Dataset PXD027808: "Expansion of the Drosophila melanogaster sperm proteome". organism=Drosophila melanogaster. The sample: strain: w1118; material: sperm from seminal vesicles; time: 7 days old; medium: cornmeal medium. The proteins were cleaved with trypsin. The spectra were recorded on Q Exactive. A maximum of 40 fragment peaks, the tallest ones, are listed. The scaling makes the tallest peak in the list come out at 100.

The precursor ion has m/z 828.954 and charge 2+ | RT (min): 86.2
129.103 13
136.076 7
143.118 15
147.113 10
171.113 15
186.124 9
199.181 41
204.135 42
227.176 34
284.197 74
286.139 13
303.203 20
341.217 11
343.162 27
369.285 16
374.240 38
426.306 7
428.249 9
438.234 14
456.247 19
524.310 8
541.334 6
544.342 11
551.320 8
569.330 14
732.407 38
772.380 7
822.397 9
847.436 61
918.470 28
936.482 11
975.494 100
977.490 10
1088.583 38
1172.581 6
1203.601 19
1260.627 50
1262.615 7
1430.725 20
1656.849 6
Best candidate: ILGLGDLGAN(deam)GMGIAVGK (confidence 99%)
Modified residues: deamidation on N10
Formula: C72H125N19O23S
Calculated mass: 1655.8916 Da
Share of listed intensity explained: 85%
Cleavages seen: 14 of 17
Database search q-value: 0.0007
Protein match: Malic enzyme (Menl-1, Q86NT5)
Taxon: Drosophila melanogaster
Neutral mass: 1655.893 Da
Order not fixed by the main ion series: G11-M12, G13-I14
What each peak is:
mz,ion
975.494,y11
284.197,b3
847.436,y9
1260.627,y14
204.135,y2
199.181,a2
374.240,y4
732.407,y8
1088.583,y12
227.176,b2
918.470,y10
343.162,internal GLGD
303.203,y3
1430.725,y16
1203.601,y13
171.113,internal LG
143.118,internal LG-CO
569.330,b6
129.103,y1-H2O
286.139,internal LGD
544.342,y6
341.217,internal LGLG
147.113,y1
186.124,y2-H2O
551.320,b6-H2O
541.334,a6